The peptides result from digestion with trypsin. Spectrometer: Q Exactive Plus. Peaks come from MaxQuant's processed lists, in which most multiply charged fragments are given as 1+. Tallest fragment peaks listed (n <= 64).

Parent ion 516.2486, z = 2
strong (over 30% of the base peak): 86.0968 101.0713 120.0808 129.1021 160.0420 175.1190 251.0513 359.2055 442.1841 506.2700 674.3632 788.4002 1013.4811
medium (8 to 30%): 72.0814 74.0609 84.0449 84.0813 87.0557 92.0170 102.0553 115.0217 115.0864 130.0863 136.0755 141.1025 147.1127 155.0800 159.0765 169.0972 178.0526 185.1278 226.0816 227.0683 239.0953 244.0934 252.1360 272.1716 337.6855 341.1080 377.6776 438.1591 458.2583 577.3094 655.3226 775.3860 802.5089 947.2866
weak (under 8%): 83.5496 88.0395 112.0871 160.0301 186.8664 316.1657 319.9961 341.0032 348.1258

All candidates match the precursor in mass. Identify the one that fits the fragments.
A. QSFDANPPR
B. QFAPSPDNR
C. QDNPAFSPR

Answer: C
Ion matches (b and y): 2 for A, 1 for B and 9 for C.

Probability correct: 99%
Identified fragments:
mz,ion
84.0449,imm(Q-NH3)
87.0557,imm(N)
88.0395,imm(D)
101.0713,a1+
112.0871,imm(R-NH3)
120.0808,imm(F)
175.1190,y1+
226.0816,b2-H2O+
227.0683,b2-NH3+
244.0934,b2+
272.1716,y2+
316.1657,int. PAF
337.6855,y6++
341.1080,b3-NH3+
359.2055,y3+
438.1591,b4-NH3+
506.2700,y4+
577.3094,y5+
674.3632,y6+
788.4002,y7+